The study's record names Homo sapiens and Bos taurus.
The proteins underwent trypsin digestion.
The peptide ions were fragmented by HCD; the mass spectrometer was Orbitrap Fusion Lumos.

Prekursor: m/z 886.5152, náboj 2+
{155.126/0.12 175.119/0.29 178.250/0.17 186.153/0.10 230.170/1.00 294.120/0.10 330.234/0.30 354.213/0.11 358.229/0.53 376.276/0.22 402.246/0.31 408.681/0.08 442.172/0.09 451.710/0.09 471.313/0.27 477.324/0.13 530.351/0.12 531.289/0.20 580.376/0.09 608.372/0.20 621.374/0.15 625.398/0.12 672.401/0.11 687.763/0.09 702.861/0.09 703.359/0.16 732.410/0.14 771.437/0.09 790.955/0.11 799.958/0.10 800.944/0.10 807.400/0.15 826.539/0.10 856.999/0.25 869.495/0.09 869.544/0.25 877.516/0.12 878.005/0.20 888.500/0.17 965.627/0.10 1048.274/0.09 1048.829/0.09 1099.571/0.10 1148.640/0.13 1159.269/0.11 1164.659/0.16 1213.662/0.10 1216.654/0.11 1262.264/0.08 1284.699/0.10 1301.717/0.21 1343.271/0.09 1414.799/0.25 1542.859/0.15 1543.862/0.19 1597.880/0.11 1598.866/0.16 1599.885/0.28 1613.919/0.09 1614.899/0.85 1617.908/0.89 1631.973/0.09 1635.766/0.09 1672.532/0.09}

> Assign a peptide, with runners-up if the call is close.
[TMT6plex]-QIHK[TMT6plex]FEELNR (0.99)

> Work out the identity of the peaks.
175.12 (y1), 230.17 (tag ion), 330.23 (a1), 358.23 (b1), 402.25 (y3), 471.31 (b2), 531.29 (y4), 580.38 (a3), 608.37 (b3), 621.37 (b6^2+), 771.44 (int. HK[TMT6plex]FE), 807.40 (y6), 877.52 (precursor-H2O^2+), 878.01 (precursor-NH3^2+), 965.63 (b4), 1164.66 (y7), 1284.70 (y8-NH3), 1301.72 (y8), 1414.80 (y9)

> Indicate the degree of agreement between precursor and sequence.
Error in ppm: +0.7 (calculated m/z 886.5146).

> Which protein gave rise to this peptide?
Eukaryotic translation initiation factor 3 subunit L (EIF3L, Q9Y262, Homo sapiens), residues 546 to 555 (shared; other genes: 1).

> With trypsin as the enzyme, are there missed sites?
missed=1; after K4.

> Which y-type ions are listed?
y1, y3, y4, y6, y7, y8 and y9.